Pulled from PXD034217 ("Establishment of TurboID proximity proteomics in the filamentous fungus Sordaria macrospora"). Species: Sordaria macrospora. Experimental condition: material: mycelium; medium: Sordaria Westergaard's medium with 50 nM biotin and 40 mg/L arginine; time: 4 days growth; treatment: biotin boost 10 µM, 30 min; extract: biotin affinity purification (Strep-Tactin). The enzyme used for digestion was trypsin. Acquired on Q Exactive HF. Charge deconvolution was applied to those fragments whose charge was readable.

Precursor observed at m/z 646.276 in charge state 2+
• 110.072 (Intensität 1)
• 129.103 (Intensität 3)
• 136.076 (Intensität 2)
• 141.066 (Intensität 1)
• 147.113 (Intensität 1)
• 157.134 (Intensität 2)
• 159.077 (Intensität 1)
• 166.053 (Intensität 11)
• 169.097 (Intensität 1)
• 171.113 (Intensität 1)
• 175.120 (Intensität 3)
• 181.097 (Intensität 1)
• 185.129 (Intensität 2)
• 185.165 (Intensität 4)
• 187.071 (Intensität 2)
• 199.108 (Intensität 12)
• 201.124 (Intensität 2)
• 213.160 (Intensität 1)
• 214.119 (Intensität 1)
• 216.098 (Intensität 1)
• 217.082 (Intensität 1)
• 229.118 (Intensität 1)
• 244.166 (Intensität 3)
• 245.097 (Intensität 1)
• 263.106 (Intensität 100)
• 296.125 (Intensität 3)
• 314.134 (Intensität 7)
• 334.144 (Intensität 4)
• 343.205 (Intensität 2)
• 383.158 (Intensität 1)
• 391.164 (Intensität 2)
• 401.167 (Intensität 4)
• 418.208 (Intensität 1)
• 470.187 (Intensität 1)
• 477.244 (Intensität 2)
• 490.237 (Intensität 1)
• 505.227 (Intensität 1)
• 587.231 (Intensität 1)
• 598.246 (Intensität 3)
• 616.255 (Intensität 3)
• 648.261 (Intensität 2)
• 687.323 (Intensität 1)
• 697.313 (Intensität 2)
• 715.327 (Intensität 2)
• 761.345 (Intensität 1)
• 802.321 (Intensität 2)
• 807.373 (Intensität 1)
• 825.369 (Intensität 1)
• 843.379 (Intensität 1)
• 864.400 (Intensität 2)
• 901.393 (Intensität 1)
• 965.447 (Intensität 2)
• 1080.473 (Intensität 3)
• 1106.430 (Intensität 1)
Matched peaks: y1 at 166.053, y2 at 263.106, y3 at 334.144, y4 at 391.164, y5 at 490.237, b2 at 187.071, b6 at 587.231, b8 at 802.321, b9 at 901.393, y2-CH4SO at 199.108, y2-H2O at 245.097, y9-CH4SO at 843.379, a2 at 159.077, int. AP at 169.097, int. SQ at 216.098, int. TD at 217.082, int. DPT-H2O at 296.125, int. DPT at 314.134, int. PTDS at 401.167, int. PTDSSQ at 616.255
Assignment: ADPTDSSQVGAPM[+15.9949]
Chance of being right: 99%
Modifications: oxidation on M13; Formula: C51H82N14O23S; Calculated monoisotopic mass: 1290.5398 Da; Intensity explained: 74%; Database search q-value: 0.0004; Source protein: Pyruvate carboxylase (SMACR_05967, A0A8S8ZUM7); Residues: 1074-1086; Taxon: Sordaria macrospora; Measured neutral mass: 1290.537 Da; Cleavage: one end was not made by the enzyme; Order not fixed by the main ion series: A1-D2, P3-S6, S7-Q8